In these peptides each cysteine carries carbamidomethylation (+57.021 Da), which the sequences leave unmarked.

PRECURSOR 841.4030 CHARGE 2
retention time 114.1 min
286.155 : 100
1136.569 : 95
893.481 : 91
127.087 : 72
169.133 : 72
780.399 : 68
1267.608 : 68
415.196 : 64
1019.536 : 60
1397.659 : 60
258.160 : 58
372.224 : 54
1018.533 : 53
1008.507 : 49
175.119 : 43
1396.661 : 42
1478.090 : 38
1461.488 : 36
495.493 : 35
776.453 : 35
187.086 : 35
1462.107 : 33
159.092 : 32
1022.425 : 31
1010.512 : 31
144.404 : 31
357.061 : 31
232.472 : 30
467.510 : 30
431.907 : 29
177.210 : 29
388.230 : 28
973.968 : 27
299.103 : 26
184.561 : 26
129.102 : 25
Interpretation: VWEMQDLSFQTAAR
Reliability: high
Theoretical neutral mass: 1680.7930 Da
Mass error: -0.9 ppm
Bond coverage: 7 of 13
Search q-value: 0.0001
Source protein: UDP-glucose ceramide glucosyltransferase-like 1 (UGGT1, A0A671YMB6)
Protein positions: 311-324
Species: Sparus aurata
Order not shown by the fragments: V1-W2, S8-A13
Explained peaks: 286.155 = b2; 1136.569 = y10; 893.481 = y8; 780.399 = y7; 1267.608 = y11; 415.196 = b3; 1397.659 = y12 M+1; 258.160 = a2; 1008.507 = y9; 175.119 = y1; 1396.661 = y12; 159.092 = immonium W

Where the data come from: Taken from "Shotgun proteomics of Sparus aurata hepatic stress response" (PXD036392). Derived from Sparus aurata. Experimental condition: material: liver; trial: net handling; time: 45 days. For digestion, trypsin was used. Instrument of acquisition: Q Exactive.